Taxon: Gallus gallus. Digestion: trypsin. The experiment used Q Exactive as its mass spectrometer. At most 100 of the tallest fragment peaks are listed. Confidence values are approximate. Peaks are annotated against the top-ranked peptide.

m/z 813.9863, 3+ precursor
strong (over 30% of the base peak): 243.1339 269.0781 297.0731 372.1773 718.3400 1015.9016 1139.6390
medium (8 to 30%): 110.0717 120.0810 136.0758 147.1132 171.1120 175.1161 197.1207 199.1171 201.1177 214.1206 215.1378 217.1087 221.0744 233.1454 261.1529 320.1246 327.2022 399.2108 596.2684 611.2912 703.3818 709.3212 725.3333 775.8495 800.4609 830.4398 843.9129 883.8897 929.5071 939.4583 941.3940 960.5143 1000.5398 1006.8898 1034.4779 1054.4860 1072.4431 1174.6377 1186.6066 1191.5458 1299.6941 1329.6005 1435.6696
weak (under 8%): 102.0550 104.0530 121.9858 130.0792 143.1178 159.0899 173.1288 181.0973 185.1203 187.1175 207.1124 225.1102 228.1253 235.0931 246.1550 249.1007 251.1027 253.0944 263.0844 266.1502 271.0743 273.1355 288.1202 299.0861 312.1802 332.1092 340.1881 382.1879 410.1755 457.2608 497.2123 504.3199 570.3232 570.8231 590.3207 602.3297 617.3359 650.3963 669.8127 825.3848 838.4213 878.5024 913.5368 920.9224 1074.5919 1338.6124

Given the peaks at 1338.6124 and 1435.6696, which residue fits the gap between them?
The observed gap, 97.0572, agrees with the residue mass of proline (P), 97.0528.

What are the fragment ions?
y(1) at 175.1161, y(2) at 312.1802, y(3) at 399.2108, y(5) at 611.2912, y(6) at 725.3333, y(7) at 838.4213, y(8) at 939.4583, y(9) at 1054.4860, y(10) at 1191.5458, y(10) 2+ at 596.2684, y(11) at 1338.6124, y(11) 2+ at 669.8127, y(12) at 1435.6696, y(12) 2+ at 718.3400, y(13) 2+ at 775.8495, y(15) 2+ at 883.8897, y(16) 2+ at 941.3940, y(17) 2+ at 1015.9016, y(18) 2+ at 1072.4431, b(2) at 297.0731, y(3)-NH3 at 382.1879, y(4)-NH3 at 497.2123, y(12)-H2O 2+ at 709.3212, y(17)-H2O 2+ at 1006.8898, a(2) at 269.0781, int(TL) at 215.1378, int(HD) at 253.0944, int(DSE) at 332.1092, immonium E at 102.0550, immonium H at 110.0717, immonium F at 120.0810

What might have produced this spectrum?
- C[Methylthio]FIC[Methylthio]DSEDPFHDTLNPDSHR: near certain

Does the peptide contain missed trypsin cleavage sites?
No missed sites.

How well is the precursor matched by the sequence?
Calculation gives m/z 813.9869, hence an error of -0.7 ppm.